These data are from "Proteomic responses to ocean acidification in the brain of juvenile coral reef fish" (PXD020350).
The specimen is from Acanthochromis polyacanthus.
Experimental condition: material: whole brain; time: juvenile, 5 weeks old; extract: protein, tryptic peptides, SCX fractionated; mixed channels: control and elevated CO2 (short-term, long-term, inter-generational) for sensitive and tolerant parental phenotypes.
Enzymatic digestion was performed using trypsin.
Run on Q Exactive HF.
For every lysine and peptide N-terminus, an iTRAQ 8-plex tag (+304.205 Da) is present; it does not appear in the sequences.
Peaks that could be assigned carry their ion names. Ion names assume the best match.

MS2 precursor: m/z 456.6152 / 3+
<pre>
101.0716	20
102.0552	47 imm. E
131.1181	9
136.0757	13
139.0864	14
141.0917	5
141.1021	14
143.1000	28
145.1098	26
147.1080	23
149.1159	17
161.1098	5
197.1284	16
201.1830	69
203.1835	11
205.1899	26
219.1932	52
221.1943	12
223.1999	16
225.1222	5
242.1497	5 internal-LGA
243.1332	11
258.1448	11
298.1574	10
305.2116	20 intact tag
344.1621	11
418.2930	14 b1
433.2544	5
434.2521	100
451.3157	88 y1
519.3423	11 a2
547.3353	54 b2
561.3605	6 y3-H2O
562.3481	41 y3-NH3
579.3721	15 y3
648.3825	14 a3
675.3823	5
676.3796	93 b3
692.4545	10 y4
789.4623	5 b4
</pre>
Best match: LEELGAK
How sure: 0.95
Competing matches: none close
Modified residues: only the fixed ones
Calculated mass: 1366.8281 Da
Backbone bonds with an ion: 5 of 6
Precursor neutral mass: 1366.824 Da
Residues the ladder does not order: G5-A6